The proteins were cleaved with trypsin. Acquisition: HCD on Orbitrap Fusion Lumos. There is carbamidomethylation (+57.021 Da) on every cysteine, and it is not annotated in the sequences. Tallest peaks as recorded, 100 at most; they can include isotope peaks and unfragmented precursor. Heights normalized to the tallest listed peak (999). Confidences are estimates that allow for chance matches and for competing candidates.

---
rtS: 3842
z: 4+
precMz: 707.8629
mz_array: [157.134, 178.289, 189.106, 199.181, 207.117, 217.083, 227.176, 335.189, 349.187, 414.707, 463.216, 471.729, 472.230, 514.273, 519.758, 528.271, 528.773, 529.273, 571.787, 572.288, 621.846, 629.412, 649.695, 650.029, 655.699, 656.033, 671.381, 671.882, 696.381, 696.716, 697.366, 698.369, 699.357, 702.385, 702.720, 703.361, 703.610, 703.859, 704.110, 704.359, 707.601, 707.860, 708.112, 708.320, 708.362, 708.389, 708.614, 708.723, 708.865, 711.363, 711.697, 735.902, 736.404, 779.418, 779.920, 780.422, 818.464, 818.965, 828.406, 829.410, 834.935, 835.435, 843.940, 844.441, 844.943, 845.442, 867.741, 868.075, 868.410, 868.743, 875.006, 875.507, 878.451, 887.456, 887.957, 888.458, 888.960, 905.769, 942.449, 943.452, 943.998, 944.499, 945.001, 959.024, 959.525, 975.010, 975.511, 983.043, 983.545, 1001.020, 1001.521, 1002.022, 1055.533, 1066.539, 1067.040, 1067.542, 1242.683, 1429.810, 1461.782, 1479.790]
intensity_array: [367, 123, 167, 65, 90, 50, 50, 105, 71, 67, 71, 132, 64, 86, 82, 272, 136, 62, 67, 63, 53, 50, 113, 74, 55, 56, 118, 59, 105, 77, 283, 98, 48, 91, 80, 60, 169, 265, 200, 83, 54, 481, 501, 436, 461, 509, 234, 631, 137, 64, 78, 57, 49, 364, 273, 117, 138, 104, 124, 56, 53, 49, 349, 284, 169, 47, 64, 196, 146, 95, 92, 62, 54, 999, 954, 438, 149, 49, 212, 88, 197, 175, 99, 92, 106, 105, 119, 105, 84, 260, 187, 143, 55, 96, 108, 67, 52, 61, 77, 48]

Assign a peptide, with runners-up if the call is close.
TNREPVMNLSESEVQEQLDNLVKR
Probability correct: 0.99

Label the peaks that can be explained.
887.456 → y15^2
887.957 → y15^2 isotope
708.112 → p^4 isotope
707.860 → p^4
708.362 → p^4 2nd isotope
888.458 → y15^2 2nd isotope
779.418 → y13^2
843.940 → y14^2
844.441 → y14^2 isotope
697.366 → b6
779.920 → y13^2 isotope
528.271 → b9^2
703.859 → p-NH3^4 isotope
1001.020 → y17^2
708.614 → p^4 3rd isotope
942.449 → b8
704.110 → p-NH3^4 2nd isotope
943.998 → y16^2
1001.521 → y17^2 isotope
944.499 → y16^2 isotope
703.610 → p-NH3^4
844.943 → y14^2 2nd isotope
888.960 → y15^2 3rd isotope
1002.022 → y17^2 2nd isotope
528.773 → b9^2 isotope
471.729 → b8^2
828.406 → b7
671.381 → y11^2
780.422 → y13^2 2nd isotope
1067.040 → y18^2 isotope
945.001 → y16^2 2nd isotope
698.369 → b6 isotope
1066.539 → y18^2
943.452 → b8 isotope
704.359 → p-NH3^4 3rd isotope
519.758 → b9-NH3^2
711.697 → y18^3 isotope
349.187 → b6^2
463.216 → b8-NH3^2
571.787 → b10^2
414.707 → b7^2
1067.542 → y18^2 2nd isotope
472.230 → b8^2 isotope
711.363 → y18^3
572.288 → b10^2 isotope
529.273 → b9^2 2nd isotope
703.361 → p-H2O^4
671.882 → y11^2 isotope
735.902 → y12^2
829.410 → b7 isotope
1055.533 → b9
878.451 → y15-H2O^2
621.846 → y10^2
834.935 → y14-H2O^2
1242.683 → y10
217.083 → int. SE
629.412 → y5
736.404 → y12^2 isotope
835.435 → y14-H2O^2 isotope
845.442 → y14^2 3rd isotope

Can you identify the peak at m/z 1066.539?
m/z 1066.539, ion y18^2, the last 18 residues (MNLSESEVQEQLDNLVKR), charge 2+.

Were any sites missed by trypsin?
Total missed: 2 (after R3 and K23).

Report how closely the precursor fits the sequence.
The computed m/z is 707.8606; the error is therefore +3.2 ppm.

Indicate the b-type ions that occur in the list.
b6, b7, b8, b9 and b10.